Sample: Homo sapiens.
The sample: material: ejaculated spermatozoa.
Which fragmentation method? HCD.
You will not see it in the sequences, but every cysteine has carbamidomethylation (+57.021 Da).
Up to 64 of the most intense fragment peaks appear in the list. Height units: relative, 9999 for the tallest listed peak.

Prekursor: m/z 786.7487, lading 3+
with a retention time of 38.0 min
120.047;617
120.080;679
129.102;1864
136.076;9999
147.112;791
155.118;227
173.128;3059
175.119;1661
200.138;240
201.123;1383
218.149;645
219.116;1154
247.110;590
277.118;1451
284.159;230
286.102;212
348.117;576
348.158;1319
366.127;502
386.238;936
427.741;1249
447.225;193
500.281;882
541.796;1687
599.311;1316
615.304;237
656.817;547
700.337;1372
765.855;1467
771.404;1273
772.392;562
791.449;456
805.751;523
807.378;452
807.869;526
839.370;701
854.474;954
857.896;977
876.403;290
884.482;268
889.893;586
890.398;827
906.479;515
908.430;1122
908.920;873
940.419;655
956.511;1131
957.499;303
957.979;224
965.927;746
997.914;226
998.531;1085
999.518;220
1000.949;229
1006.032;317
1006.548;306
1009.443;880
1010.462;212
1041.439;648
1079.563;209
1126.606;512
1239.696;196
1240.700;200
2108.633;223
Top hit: SLM[Oxidation]VTNDGATILKNIGVDNPAAK
Assignment confidence: very high, 99%
Modified residues: oxidation on M3; Elemental formula: C100H172N28O35S; Protein: T-complex protein 1 subunit beta (CCT2, P78371); Location: 60-82; Species: Homo sapiens; Residues whose order the peaks leave open: S1-L2, T5-D7, G8-I11, G16-V17, P20-A21
Peak identities: 129.102 (y1-18) | 147.112 (y1) | 173.128 (a2) | 200.138 (y2-18) | 201.123 (b2) | 218.149 (y2) | 284.159 (b3-64) | 348.158 (b3) | 386.238 (y4) | 447.225 (b4) | 500.281 (y5) | 615.304 (y6) | 771.404 (y8) | 791.449 (y16^2) | 884.482 (y9) | 956.511 (y19^2) | 998.531 (y10) | 1006.032 (y20^2) | 1079.563 (y21^2) | 1126.606 (y11) | 1239.696 (y12) | 1240.700 (y12 iso1)